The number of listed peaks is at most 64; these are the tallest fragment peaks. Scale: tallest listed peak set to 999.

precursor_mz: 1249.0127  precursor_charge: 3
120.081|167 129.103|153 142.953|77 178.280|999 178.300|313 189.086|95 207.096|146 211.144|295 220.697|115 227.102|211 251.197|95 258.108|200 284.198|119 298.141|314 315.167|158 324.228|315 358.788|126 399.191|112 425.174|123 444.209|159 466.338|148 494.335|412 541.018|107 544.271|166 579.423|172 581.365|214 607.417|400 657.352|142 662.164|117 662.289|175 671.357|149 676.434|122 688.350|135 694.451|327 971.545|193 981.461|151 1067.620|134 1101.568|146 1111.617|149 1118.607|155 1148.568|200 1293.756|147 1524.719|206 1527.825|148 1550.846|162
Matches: {"LGLPLLSPEFLLTGVLKQEATPEAFVLSNLEMSST": "90%"}
Modifications: none
Chemical formula: C171H278N38O53S
Calculated mass: 3743.9947 Da
Error: +5.8 ppm
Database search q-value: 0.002
Source protein: Mediator of DNA damage checkpoint protein 1 (Mdc1, Q5PSV9)
Organism: Mus musculus
Measured neutral mass: 3744.016 Da
Interpreted peaks: 494.335 = b5 | 607.417 = b6 | 694.451 = b7 | 324.228 = internal LPL | 298.141 = internal PEA | 1524.719 = y14 | 579.423 = a6 | 120.081 = imm F | 444.209 = internal SNLE | 315.167 = internal LSN | 981.461 = y9 | 466.338 = a5 | 1293.756 = b12 | 207.096 = y2 | 1067.620 = b10 | 425.174 = y4 | 676.434 = b7-H2O | 284.198 = b3 | 399.191 = internal EATP | 189.086 = y2-H2O

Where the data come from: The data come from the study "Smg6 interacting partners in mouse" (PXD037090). Taxonomy: Mus musculus. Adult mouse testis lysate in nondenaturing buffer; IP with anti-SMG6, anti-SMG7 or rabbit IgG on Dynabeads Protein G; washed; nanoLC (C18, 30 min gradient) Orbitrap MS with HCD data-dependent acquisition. The sample: material: chromatoid body from testis; genotype: control (Smg6 floxed, Ngn3-Cre negative); extract: DDX4 immunoprecipitation (chromatoid body isolation). The digestion used trypsin. Data were collected with HCD fragmentation on LTQ Orbitrap Elite.